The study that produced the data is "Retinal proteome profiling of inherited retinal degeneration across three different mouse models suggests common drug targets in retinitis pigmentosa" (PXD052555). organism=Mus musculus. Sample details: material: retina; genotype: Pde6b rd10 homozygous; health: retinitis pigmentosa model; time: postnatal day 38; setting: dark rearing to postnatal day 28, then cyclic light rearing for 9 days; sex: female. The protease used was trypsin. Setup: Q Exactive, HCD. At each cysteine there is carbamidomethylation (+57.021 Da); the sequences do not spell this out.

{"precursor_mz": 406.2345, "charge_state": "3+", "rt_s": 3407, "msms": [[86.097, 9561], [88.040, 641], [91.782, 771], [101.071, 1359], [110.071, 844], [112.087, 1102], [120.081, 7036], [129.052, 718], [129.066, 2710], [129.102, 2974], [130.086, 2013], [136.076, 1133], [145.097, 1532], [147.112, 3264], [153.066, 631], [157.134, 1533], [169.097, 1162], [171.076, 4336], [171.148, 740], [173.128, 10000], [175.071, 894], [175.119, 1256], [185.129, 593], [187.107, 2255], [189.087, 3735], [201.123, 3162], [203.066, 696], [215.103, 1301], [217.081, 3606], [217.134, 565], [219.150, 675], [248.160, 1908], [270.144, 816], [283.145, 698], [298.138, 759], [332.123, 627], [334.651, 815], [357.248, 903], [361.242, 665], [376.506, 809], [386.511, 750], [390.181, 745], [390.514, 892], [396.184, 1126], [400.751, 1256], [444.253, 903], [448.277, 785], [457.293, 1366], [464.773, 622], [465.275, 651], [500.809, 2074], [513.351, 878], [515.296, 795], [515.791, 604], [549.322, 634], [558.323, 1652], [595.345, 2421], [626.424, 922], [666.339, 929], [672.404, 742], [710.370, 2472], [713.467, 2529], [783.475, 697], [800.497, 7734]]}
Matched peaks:
86.097 immonium L/I
88.040 immonium D
112.087 immonium R-NH3
129.102 y1-H2O
130.086 y1-NH3
147.112 y1
189.087 a2
217.081 b2
357.248 y3
400.751 y7++
444.253 SSLR internal
457.293 y8++
500.809 y9++
513.351 y4
549.322 y10-H2O++
558.323 y10++
713.467 y6
783.475 y7-NH3
800.497 y7
Plausible peptides:
- TDSLSSLRPIK (confidence 99%)
Mods: none | Molecular formula: C52H93N15O18 | Mass error: -0.5 ppm | Matched intensity: 41% | Bond coverage: 8 of 10 | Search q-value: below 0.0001 | Protein's organism: Mus musculus | Order taken from the database: S6-L7, P9-I10